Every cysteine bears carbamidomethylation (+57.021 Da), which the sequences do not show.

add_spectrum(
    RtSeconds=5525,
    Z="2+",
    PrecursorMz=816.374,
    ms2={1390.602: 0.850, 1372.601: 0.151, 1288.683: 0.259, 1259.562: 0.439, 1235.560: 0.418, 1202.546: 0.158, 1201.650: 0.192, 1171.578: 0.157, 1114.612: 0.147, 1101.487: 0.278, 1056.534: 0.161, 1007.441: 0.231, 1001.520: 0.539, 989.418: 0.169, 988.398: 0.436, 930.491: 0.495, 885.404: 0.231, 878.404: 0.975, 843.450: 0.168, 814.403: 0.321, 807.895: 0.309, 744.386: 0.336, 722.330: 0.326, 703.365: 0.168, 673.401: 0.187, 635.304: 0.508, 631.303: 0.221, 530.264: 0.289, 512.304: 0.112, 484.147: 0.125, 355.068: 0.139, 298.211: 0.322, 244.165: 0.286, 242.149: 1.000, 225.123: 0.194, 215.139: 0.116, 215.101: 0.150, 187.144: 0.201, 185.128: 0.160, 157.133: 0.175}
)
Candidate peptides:
1. (-17.03)-QGDM(+15.99)SLASVLTPEER: 90%
PTMs: cyclisation to pyroglutamate on the N-terminus and oxidation on M4
Chemical formula: C67H110N18O27S
Calculated mass: 1630.7509 Da
Matched intensity: 20%
Bonds covered: 8 of 14
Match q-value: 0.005
Protein match: EPM2A-interacting protein 1 (Epm2aip1, G3HTA6)
Location: 83-97
Assignments:
530.264 → y4
631.303 → y5
744.386 → y6
843.450 → y7
930.491 → y8
1001.520 → y9
1114.612 → y10
1201.650 → y11

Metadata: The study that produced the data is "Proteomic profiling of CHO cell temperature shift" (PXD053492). Sampled organism(s): Cricetulus griseus. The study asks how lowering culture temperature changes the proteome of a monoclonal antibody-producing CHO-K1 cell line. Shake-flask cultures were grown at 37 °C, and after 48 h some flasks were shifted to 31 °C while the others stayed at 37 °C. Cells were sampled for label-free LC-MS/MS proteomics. The sample: strain: CHO-K1 (monoclonal antibody producing); material: cells; medium: SFM-II; treatment: temperature shift to 31 °C. Enzyme used for proteolysis: trypsin. Spectra from Orbitrap Eclipse, fragmentation method HCD.